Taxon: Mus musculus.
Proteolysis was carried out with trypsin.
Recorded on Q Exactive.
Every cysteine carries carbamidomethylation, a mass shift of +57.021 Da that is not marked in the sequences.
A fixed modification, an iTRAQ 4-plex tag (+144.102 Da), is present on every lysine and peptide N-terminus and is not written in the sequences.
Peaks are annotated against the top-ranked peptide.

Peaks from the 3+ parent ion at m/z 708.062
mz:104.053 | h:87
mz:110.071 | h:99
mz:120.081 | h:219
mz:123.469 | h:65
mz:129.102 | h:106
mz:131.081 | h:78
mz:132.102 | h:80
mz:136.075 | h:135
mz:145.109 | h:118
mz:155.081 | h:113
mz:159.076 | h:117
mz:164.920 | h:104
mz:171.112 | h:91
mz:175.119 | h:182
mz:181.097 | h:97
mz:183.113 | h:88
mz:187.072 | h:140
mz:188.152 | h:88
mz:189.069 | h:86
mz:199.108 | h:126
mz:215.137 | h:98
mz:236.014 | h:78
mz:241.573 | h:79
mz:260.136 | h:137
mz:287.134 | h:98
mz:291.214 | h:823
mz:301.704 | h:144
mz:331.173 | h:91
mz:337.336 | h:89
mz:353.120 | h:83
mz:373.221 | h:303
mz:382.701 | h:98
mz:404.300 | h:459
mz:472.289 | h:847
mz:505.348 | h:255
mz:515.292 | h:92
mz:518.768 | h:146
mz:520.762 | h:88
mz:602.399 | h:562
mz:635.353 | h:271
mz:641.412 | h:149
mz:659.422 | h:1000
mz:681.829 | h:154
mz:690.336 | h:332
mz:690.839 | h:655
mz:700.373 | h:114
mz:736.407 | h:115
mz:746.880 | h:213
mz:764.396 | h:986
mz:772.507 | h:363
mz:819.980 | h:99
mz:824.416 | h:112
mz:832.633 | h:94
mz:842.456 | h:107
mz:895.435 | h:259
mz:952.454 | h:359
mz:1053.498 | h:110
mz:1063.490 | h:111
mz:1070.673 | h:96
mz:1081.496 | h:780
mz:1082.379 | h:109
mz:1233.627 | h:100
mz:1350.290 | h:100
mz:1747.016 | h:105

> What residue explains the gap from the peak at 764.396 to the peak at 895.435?
The gap equals 131.039 and corresponds to methionine (M), which has a residue mass of 131.040.

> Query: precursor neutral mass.
Applying (m/z − 1.00728) × 3 yields 2121.164 Da.

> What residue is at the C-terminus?
K, that is, lysine.

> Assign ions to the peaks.
m/z 291.214: y1+ +K
m/z 404.300: y2+ +I
m/z 505.348: y3+ +T
m/z 602.399: y4+ +P
m/z 301.704: y4++
m/z 659.422: y5+ +G
m/z 772.507: y6+ +L
m/z 260.136: b1+ +D
m/z 373.221: b2+ +I
m/z 472.289: b3+ +V
m/z 635.353: b4+ +Y
m/z 764.396: b5+ +E
m/z 895.435: b6+ +M
m/z 952.454: b7+ +G
m/z 1081.496: b8+ +E
m/z 641.412: y5-H2O+
m/z 1063.490: b8-H2O+
m/z 155.081: int. GP
m/z 159.076: int. GE-CO
m/z 171.112: int. LG
m/z 181.097: int. PT-H2O
m/z 187.072: int. GE
m/z 189.069: int. MG
m/z 199.108: int. PT
m/z 104.053: imm M
m/z 136.075: imm Y
m/z 145.109: whole tag

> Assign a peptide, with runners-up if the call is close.
DIVYEMGELGVLGPTIK
How sure: confident, 99%

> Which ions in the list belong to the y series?
y1, y2, y3, y4, y5 and y6.

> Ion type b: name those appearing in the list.
b1, b2, b3, b4, b5, b6, b7 and b8.

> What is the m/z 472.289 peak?
The ion b3+ accounts for m/z 472.289: the first 3 residues (DIV), charge 1+.

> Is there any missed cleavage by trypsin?
Missed sites: 0.